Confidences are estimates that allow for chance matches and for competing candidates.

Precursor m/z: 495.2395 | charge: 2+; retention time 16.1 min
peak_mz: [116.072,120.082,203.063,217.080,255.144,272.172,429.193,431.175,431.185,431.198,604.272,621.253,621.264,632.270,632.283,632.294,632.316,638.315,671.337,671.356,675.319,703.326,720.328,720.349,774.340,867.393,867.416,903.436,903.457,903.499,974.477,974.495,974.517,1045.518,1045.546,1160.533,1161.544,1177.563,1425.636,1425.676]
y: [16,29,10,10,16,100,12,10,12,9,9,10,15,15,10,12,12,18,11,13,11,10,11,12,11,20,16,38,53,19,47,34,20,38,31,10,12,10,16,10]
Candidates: not identified

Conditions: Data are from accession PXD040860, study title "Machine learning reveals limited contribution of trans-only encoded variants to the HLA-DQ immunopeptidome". Sample origin: Homo sapiens. Recorded for this sample: run type: fraction series; strain: IHW09090; material: HLA-homozygous B lymphoblastoid cells; medium: RPMI with 15% fetal bovine serum and sodium pyruvate; extract: HLA-DQ-bound peptides (SPVL3 antibody affinity eluate); fraction: RP-HPLC fraction 21. These are peptides measured without any protease digest. MS/MS acquired on TripleTOF 5600.